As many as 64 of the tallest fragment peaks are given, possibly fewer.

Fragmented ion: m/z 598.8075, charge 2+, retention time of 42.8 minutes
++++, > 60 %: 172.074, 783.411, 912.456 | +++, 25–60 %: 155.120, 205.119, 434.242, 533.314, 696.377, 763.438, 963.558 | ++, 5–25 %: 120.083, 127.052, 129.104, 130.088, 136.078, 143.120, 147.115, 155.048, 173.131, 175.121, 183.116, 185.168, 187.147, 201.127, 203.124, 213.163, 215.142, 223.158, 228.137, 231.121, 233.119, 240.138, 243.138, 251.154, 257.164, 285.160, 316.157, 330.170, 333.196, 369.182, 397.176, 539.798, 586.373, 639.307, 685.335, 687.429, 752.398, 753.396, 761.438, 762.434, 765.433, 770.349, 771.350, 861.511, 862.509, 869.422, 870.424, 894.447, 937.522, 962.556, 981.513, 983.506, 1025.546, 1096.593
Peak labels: 136.078 is imm. Y, 155.048 is b2-NH3, 172.074 is b2, 173.131 is int VT-CO, 175.121 is y1, 183.116 is int VT-H2O, 201.127 is int VT, 215.142 is int LE-CO, 228.137 is int NL, 243.138 is int LE, 257.164 is a3, 285.160 is b3, 330.170 is int LES, 333.196 is y3, 397.176 is b4-NH3, 434.242 is y4, 533.314 is y5, 696.377 is y6, 783.411 is y7, 894.447 is y8-H2O, 912.456 is y8, 1025.546 is y9
Peptide call: GNLESYVTSAR (prob. 0.99)
Modifications: none
Theoretical neutral mass: 1195.5833 Da
Precursor mass error: +14.3 ppm
Bonds covered: 8 of 10
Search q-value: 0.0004
Source protein: DEAD-box ATP-dependent RNA helicase CshA (cshA, A0A2X0QDV6)
Neutral mass: 1195.600 Da

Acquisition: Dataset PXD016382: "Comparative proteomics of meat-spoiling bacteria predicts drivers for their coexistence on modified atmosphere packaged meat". Experimental condition: material: bacterial cells; medium: meat simulation medium; time: exponential growth phase. The protein sample was treated with trypsin for digestion. Peptides were fragmented with HCD and the spectra were recorded on Q Exactive HF-X.